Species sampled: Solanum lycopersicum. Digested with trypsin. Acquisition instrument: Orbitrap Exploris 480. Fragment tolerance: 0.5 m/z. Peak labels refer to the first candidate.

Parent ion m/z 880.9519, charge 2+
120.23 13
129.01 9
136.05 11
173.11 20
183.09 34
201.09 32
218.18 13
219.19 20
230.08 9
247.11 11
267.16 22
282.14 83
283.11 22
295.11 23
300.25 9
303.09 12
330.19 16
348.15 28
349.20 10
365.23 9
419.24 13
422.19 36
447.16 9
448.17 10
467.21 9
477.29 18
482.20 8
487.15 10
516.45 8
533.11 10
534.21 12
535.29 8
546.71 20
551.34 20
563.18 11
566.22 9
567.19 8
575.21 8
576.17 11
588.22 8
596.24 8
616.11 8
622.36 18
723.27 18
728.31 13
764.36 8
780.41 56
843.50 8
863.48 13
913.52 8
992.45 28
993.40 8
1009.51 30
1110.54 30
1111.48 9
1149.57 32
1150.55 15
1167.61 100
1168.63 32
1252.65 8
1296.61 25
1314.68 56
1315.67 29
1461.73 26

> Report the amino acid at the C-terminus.
K, that is, lysine.

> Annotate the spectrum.
120.23,Imm-F
173.11,a2
183.09,b2-H2O
201.09,b2
218.18,y2
282.14,b3-H2O
300.25,b3
348.15,y3-NH3
365.23,y3
419.24,a4
422.19,y4
447.16,b4
534.21,y5-NH3
551.34,y5
575.21,y12-H2O++
622.36,y6
723.27,y7
780.41,y8
863.48,b8-NH3 or y9-H2O
992.45,y10-NH3
993.40,y10-NH3 13C
1009.51,y10
1110.54,y11
1111.48,y11 13C
1149.57,y12-H2O
1167.61,y12
1168.63,y12 13C
1296.61,y13-H2O
1314.68,y13
1315.67,y13 13C
1461.73,y14

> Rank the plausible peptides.
* VTVFFGTQTGTAEGFAK	0.90

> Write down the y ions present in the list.
y2, y3, y4, y5, y6, y7, y8, y10, y11, y12, y13 and y14.

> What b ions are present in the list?
b2, b3 and b4.